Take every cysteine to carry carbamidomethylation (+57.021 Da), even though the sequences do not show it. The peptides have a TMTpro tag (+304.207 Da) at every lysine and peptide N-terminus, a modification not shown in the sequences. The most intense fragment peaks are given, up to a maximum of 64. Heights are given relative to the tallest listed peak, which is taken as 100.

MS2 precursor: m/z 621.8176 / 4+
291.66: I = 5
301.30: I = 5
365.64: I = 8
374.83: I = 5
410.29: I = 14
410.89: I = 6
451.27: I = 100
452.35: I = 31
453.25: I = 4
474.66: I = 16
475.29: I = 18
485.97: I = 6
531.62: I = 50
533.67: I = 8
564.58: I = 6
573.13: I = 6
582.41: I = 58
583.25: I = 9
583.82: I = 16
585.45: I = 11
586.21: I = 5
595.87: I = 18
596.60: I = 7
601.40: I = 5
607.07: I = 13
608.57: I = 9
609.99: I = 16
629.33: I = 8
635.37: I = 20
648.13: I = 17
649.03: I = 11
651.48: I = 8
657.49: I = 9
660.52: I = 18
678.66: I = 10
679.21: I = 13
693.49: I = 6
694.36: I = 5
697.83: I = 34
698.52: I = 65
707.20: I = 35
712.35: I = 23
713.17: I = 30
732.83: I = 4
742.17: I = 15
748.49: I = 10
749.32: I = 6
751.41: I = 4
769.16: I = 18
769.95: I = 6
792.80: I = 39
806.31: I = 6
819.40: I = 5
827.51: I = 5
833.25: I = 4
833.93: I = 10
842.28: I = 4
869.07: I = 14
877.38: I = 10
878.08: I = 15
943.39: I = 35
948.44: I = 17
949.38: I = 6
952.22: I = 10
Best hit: NISEAELEEYTSTMMK (99%)
Formula: C94[13C]14H176N20[15N]4O37S2; Monoisotopic mass: 2483.2421 Da; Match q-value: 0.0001; Organism: Mus musculus; Residues whose order the peaks leave open: N1-E4, S12-T13
What each peak is:
y2^2+	291.66
y1	451.27
y1 isotope	452.35
y2	582.41
y2 isotope	583.25
b8^2+	595.87
b3-H2O	601.40
y8^2+	648.13
b9-H2O^2+	651.48
b9^2+	660.52
y9^2+	712.35
y3	713.17
b10-H2O^2+	732.83
b10^2+	742.17
b4	748.49
b4 isotope	749.32
y10^2+	769.16
b11^2+	792.80
b5	819.40
y12^2+	869.07
b13-H2O^2+	877.38
b6	948.44
b6 isotope	949.38
b14^2+	952.22

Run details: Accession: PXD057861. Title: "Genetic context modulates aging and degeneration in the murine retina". Sample organism: Mus musculus. Experimental condition: material: retina; mixed conditions: nine mouse strains at 4, 12 and 18 months, both sexes, plus pooled carrier channel. Digested with trypsin. Mass spectrometer Orbitrap Eclipse, fragmentation CID. Expect fragment mass errors of up to 0.5 m/z.